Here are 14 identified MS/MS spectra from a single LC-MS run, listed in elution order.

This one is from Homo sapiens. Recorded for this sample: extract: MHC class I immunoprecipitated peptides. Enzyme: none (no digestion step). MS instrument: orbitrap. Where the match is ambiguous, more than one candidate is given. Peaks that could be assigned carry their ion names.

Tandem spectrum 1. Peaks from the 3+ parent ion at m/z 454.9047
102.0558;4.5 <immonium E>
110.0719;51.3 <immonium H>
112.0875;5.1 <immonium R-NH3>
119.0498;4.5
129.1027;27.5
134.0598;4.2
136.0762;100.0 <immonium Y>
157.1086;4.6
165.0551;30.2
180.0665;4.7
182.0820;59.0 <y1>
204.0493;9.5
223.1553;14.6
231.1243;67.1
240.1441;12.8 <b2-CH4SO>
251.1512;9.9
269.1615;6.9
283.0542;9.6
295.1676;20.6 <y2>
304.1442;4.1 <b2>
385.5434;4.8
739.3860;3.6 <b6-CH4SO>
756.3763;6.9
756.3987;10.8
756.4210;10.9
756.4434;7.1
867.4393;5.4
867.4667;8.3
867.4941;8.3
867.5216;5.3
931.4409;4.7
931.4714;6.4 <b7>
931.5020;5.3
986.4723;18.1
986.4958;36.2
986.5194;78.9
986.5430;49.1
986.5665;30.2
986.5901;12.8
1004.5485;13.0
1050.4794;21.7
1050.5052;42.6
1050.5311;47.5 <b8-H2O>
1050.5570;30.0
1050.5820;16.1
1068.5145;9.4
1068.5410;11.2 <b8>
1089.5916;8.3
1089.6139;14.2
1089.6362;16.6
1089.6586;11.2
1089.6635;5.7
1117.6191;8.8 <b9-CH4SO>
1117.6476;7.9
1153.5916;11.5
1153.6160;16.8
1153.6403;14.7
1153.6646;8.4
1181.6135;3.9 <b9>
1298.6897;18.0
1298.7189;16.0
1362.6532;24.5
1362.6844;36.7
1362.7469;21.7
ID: RM[+15.9949]KENQKHIY
Estimated probability: 0.90
Other possibilities: none close

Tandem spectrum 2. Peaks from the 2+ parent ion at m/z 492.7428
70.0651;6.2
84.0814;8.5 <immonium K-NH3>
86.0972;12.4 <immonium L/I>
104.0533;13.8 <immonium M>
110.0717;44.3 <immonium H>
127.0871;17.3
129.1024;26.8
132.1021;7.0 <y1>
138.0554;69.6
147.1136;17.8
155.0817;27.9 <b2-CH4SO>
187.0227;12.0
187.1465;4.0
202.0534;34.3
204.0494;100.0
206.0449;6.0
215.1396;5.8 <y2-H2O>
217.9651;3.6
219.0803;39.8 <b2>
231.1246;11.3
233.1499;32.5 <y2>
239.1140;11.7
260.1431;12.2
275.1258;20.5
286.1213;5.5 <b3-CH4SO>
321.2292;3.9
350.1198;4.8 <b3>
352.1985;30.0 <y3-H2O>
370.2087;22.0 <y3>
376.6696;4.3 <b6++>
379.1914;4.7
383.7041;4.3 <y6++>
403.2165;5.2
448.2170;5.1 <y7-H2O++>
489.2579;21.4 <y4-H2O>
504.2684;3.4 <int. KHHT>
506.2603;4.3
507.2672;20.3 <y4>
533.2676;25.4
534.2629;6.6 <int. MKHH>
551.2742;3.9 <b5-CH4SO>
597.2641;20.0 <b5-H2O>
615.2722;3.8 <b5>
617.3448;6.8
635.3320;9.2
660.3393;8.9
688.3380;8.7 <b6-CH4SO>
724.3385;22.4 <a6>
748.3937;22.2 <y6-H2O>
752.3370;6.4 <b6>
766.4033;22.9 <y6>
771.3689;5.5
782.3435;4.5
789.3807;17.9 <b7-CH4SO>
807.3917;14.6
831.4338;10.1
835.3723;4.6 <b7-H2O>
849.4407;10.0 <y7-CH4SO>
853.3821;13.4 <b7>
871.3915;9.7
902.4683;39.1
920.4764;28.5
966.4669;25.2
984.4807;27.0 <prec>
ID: AM[+15.9949]MKHHTL
Estimated probability: 0.99
Other possibilities: none close

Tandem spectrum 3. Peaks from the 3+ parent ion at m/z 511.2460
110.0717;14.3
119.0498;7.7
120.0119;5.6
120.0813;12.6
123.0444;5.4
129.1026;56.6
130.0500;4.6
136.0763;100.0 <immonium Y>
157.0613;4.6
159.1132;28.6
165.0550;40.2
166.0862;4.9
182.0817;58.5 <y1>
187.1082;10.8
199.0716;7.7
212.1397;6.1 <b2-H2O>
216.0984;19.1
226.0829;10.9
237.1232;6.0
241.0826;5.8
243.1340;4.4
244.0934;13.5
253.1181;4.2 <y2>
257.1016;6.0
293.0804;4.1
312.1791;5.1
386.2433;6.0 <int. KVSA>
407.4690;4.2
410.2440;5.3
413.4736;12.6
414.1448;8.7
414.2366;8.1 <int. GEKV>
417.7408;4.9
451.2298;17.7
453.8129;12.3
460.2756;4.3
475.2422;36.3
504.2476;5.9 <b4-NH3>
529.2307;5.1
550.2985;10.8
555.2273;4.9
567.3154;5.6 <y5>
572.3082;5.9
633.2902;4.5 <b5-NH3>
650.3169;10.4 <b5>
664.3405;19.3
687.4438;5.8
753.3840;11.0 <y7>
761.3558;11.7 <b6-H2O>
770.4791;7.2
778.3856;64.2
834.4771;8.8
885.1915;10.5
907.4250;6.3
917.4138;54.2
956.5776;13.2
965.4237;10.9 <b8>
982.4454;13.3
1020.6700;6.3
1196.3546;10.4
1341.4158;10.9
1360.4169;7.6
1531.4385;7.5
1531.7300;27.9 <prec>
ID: KTYQEEGEKVSAY
Estimated probability: 0.90
Other possibilities: none close

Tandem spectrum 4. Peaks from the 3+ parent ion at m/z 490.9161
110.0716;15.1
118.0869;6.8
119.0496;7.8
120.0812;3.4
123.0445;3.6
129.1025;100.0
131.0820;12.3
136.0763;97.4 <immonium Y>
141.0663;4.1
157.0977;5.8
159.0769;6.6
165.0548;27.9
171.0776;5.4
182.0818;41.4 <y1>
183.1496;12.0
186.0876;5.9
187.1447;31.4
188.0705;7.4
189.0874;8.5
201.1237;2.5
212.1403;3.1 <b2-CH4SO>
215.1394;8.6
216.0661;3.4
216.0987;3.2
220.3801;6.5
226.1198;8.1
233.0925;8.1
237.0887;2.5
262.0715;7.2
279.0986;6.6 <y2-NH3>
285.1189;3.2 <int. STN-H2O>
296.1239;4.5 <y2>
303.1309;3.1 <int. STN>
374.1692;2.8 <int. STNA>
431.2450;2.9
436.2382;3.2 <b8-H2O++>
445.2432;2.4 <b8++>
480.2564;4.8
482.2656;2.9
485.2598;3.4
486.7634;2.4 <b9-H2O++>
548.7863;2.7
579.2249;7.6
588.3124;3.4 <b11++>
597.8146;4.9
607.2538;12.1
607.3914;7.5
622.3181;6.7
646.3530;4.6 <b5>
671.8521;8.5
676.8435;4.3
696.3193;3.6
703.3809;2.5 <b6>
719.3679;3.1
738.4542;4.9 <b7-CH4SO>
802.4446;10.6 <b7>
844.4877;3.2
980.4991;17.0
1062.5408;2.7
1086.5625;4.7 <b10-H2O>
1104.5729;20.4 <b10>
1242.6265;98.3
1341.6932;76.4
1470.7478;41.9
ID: KM[+15.9949]KELGVSTNANY
Estimated probability: 0.99
Other possibilities: none close

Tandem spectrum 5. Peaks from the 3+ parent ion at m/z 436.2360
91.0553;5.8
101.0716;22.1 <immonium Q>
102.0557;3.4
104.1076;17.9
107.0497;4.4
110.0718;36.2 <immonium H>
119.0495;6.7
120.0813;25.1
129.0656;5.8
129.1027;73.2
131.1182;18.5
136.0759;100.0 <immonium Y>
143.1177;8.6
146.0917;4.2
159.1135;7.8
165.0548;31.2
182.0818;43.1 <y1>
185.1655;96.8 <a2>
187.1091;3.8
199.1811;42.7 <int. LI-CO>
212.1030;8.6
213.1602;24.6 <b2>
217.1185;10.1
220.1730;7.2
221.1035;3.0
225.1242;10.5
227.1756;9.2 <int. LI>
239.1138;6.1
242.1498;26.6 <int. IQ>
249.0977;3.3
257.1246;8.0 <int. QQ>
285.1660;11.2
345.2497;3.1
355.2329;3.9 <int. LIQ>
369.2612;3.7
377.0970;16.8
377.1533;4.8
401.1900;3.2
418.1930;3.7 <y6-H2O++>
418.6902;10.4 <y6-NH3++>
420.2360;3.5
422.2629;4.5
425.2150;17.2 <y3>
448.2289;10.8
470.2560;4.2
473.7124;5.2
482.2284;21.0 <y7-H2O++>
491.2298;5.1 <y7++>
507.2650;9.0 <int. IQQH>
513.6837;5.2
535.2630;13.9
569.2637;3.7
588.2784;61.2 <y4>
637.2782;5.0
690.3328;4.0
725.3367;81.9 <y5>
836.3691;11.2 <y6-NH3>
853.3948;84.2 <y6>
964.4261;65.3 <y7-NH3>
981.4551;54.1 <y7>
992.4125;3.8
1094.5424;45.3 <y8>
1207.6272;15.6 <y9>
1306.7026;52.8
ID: VLIQQHYRSY
Estimated probability: 0.99
Other possibilities: none close

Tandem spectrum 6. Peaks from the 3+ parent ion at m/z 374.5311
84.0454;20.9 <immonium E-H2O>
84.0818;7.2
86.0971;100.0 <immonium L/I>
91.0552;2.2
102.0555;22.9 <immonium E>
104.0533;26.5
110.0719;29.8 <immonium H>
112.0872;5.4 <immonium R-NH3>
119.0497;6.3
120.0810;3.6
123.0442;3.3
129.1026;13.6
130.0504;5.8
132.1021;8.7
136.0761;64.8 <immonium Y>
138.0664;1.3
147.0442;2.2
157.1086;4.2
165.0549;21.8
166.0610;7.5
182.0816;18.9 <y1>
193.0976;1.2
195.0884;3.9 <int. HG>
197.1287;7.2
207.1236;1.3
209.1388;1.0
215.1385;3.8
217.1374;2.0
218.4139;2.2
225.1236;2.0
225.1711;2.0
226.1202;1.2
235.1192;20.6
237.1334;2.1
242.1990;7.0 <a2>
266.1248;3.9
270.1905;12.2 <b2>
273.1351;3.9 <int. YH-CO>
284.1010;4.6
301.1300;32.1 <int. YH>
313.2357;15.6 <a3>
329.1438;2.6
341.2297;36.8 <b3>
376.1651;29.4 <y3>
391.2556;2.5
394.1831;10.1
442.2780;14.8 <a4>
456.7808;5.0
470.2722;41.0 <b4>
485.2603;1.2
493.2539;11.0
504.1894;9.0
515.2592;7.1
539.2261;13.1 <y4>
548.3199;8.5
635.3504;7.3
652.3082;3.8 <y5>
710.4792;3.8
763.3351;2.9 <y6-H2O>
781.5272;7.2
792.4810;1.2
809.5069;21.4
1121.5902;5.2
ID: RLAELYHGY
Estimated probability: 0.99
Other possibilities: none close

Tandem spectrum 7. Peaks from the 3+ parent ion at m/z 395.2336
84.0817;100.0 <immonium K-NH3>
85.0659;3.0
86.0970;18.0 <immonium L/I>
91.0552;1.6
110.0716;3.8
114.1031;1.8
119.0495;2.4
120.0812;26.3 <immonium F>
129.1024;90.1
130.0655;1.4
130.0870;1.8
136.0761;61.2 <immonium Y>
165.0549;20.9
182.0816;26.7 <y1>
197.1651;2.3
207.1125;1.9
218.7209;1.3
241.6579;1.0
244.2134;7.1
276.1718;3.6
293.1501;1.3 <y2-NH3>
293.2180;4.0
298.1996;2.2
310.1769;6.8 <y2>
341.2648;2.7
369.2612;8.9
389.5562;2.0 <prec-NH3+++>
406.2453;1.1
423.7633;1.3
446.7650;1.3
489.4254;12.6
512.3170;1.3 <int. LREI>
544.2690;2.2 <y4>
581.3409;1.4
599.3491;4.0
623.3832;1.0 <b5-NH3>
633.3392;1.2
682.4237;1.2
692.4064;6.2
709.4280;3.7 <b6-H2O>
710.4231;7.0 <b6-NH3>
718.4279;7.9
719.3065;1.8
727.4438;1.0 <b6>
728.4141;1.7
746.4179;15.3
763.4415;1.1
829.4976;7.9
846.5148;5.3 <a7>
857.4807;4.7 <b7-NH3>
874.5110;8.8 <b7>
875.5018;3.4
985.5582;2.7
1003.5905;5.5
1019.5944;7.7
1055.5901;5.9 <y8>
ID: KLREISFKY
Estimated probability: 0.99
Other possibilities: none close

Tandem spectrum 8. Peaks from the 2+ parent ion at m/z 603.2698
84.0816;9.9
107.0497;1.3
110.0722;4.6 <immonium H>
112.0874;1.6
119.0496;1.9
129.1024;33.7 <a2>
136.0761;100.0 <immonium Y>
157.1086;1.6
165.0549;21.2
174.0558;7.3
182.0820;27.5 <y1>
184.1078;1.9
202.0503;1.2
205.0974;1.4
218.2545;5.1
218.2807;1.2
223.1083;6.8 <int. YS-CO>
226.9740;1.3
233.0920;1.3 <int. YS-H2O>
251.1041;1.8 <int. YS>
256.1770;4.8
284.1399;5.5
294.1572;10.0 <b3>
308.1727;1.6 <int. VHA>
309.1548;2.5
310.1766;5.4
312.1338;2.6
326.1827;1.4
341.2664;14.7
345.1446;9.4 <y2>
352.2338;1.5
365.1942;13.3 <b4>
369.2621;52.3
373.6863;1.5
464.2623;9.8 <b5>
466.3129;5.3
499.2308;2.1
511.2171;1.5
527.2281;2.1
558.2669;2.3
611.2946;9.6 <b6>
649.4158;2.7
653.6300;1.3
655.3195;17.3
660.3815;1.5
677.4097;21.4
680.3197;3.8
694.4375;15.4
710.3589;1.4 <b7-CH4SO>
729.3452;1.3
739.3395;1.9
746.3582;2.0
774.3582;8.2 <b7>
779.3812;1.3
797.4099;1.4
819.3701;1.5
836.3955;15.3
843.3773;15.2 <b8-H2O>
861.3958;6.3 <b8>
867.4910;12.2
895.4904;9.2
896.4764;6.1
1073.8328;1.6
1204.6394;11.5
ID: GVHAVM[+15.9949]YSYY
Estimated probability: 0.99
Other possibilities: none close

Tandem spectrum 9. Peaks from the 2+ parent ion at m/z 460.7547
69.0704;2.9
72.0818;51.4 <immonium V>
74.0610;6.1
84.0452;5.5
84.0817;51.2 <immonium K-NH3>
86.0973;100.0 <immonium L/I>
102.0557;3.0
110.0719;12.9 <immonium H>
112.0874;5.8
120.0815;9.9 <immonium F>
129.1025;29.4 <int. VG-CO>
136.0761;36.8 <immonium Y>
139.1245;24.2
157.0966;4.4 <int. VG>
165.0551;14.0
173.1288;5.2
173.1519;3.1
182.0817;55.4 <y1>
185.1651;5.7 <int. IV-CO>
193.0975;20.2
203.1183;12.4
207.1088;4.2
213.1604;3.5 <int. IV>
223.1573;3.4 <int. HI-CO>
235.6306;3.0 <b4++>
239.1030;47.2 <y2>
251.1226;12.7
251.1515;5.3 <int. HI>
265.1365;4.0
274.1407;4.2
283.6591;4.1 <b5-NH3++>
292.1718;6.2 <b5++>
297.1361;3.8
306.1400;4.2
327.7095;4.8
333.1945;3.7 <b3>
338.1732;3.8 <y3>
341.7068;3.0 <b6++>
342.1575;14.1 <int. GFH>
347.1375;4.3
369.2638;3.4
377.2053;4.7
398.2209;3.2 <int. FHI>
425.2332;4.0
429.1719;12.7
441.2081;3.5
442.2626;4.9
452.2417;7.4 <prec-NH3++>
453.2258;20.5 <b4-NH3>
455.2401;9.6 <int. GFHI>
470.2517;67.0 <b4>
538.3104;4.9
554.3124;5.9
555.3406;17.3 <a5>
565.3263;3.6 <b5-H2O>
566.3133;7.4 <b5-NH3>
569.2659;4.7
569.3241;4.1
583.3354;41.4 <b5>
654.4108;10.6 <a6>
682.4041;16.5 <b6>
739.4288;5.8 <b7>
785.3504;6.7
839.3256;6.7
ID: KGFHIVGY
Estimated probability: 0.99
Other possibilities: none close

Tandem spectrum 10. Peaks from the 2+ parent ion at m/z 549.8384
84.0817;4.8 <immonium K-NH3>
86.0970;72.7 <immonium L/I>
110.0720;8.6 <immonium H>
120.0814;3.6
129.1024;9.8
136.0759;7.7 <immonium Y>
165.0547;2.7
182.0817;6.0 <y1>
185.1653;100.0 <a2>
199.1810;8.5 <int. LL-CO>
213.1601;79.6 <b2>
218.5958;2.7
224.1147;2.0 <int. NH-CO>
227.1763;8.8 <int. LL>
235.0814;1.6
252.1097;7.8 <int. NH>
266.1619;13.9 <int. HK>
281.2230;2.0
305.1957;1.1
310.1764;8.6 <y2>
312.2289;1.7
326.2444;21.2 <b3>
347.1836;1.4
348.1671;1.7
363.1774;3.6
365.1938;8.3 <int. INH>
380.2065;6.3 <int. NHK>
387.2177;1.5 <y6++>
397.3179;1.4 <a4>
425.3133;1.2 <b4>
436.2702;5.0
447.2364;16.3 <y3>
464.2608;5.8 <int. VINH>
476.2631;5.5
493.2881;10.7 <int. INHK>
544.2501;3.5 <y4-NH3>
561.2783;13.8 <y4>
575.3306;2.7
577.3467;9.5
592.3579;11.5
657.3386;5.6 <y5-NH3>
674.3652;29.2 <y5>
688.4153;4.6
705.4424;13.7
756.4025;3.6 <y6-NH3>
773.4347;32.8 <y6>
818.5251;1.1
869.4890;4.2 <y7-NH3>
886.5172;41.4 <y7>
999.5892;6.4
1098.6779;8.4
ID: VLLVINHKY
Estimated probability: 0.99
Other possibilities: none close

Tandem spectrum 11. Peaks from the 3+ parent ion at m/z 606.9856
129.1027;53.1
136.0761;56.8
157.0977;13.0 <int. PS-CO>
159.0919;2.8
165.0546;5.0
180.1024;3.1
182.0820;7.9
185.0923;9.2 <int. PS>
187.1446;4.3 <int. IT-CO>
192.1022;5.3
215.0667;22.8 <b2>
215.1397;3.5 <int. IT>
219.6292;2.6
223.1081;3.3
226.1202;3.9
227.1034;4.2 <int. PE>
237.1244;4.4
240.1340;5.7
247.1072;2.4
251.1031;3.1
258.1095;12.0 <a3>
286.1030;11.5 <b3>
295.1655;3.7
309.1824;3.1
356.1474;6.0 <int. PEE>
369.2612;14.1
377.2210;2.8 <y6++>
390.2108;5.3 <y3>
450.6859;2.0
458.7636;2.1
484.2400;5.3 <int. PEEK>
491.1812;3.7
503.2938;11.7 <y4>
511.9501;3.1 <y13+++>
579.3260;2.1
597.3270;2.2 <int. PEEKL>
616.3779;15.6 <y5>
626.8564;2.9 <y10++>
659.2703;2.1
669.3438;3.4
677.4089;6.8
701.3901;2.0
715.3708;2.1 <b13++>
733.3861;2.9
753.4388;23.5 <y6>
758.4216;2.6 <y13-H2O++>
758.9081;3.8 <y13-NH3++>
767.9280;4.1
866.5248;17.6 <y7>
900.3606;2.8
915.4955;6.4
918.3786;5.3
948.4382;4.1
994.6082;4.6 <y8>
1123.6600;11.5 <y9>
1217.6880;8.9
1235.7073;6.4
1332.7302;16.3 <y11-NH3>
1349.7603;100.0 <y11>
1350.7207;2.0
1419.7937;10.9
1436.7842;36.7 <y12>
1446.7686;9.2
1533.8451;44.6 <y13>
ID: [+42.0106]-GDAPSPEEKLHLITRN
Estimated probability: 0.99
Other possibilities: none close

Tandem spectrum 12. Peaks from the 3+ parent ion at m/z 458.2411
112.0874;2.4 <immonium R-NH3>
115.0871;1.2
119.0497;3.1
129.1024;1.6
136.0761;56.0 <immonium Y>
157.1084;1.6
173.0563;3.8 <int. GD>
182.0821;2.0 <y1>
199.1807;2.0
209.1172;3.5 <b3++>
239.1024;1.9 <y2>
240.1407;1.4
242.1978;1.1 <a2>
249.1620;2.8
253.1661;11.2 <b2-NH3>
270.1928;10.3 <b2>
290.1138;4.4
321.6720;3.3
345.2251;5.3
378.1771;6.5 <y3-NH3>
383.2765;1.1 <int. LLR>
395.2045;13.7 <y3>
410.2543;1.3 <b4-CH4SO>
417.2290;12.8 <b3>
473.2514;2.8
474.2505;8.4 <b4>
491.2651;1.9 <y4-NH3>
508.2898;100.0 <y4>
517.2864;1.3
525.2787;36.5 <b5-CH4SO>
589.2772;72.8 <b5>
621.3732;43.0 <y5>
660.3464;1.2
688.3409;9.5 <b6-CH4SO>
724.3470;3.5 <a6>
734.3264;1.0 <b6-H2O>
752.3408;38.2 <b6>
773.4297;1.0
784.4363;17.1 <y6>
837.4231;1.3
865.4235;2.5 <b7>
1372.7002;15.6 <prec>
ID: RLM[+15.9949]GDYLLRGY
Estimated probability: 0.99
Other possibilities: none close

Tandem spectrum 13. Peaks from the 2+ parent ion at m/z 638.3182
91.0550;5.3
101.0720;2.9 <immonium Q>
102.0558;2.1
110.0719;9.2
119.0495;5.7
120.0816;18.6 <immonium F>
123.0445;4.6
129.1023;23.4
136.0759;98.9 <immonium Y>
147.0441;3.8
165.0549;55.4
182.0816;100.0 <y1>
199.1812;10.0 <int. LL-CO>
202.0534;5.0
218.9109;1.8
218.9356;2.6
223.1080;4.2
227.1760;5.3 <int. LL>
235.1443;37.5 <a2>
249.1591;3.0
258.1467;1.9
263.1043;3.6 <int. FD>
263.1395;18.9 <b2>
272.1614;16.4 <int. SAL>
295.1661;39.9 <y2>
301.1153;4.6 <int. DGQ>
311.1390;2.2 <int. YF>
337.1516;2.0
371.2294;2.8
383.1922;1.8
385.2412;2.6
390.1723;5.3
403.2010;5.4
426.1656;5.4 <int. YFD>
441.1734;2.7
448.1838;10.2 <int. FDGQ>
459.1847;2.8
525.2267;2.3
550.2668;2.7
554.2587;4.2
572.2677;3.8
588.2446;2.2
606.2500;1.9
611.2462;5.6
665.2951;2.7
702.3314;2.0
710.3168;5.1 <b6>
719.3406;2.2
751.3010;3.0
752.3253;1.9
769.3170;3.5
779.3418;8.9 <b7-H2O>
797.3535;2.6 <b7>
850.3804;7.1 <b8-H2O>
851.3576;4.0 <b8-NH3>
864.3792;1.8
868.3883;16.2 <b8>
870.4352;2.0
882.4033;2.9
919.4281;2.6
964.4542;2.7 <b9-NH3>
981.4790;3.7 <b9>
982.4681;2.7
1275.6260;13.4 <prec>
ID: VYFDGQSALLY
Estimated probability: 0.99
Other possibilities: none close

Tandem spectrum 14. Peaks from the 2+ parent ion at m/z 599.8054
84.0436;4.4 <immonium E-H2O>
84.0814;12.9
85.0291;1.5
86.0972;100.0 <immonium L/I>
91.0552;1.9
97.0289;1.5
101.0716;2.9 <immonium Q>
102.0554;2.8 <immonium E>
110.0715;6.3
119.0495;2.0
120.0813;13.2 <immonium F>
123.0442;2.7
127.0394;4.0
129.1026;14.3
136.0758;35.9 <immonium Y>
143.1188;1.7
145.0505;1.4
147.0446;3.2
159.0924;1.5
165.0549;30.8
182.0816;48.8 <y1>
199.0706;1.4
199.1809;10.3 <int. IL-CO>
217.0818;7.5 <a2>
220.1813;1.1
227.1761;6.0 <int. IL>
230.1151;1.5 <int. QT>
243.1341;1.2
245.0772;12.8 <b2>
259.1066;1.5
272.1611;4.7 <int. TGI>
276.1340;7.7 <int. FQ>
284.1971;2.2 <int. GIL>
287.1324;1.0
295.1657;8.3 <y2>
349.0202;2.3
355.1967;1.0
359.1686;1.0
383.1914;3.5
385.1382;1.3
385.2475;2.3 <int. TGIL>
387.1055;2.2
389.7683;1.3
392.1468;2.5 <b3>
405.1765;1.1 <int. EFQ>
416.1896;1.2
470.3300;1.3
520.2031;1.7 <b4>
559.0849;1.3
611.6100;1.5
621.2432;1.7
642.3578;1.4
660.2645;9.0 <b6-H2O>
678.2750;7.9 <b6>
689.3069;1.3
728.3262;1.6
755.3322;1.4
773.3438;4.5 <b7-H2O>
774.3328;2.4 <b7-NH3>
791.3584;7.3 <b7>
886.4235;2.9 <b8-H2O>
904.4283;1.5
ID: DEFQTGILIY
Estimated probability: 0.99
Other possibilities: none close